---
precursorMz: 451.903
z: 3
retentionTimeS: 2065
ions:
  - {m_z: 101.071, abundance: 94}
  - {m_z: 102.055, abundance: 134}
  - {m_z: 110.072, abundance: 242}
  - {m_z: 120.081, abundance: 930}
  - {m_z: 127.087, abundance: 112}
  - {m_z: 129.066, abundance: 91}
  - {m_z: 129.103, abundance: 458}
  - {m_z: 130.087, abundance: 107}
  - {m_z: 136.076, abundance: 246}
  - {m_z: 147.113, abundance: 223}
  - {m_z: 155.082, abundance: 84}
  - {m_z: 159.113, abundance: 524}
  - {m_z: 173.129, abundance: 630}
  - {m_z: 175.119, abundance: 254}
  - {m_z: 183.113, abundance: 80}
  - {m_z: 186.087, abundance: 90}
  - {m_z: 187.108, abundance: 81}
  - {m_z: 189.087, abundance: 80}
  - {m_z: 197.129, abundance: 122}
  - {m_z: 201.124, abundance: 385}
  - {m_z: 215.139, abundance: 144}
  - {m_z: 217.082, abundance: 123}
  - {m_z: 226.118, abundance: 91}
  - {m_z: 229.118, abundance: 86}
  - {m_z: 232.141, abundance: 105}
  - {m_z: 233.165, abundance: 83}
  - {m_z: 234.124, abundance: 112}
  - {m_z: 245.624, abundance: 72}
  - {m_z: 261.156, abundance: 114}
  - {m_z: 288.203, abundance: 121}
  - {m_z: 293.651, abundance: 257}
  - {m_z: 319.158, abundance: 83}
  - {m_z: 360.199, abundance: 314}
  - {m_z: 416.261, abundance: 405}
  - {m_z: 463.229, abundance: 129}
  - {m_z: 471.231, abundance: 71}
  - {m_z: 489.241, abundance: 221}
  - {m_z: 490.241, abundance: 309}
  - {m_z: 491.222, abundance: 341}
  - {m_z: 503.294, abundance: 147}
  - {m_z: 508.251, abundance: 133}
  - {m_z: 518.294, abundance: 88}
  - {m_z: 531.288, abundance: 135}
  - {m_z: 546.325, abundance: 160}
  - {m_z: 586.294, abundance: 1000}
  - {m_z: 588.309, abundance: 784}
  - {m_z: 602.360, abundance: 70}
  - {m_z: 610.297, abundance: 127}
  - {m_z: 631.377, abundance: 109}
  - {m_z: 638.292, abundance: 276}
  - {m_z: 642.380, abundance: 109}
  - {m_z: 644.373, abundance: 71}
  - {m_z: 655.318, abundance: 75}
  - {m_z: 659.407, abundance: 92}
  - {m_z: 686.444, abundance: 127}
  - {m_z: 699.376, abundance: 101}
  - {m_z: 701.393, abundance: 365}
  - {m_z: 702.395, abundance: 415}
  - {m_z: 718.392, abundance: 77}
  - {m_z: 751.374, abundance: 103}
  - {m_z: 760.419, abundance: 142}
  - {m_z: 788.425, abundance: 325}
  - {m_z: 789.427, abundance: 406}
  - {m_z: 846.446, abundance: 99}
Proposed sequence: QELHFLPEQGR
Chance of being right: 99%
Modifications: none
Chemical formula: C60H92N18O18
Explained intensity: 38%
Source protein: Lethal(2) giant larvae protein homolog 1-like isoform X1 (LOC116296285, A0A6P8I5D4)
Protein positions: 82-92
Observed mass: 1352.687 Da
Peptide ends: one end was not made by the enzyme
Residues the ladder does not order: Q1-H4
Matched peaks: 175.119 y1, 232.141 y2, 360.199 y3, 489.241 y4, 586.294 y5, 293.651 y5++, 699.376 y6, 846.446 y7, 508.251 b4, 655.318 b5, 471.231 y4-H2O, 490.241 b4-H2O, 491.222 b4-NH3, 245.624 b4-H2O++, 638.292 b5-NH3, 319.158 b5-H2O++, 751.374 b6-NH3, 101.071 a1, 102.055 E immonium, 110.072 H immonium, 120.081 F immonium

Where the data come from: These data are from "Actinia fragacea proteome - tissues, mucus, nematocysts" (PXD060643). The origin of the sample is Actinia fragacea. Conditions of this sample: extract: SDT buffer protein extract, trypsin digest. For digestion, trypsin was used. Data were collected with HCD fragmentation on Q Exactive HF.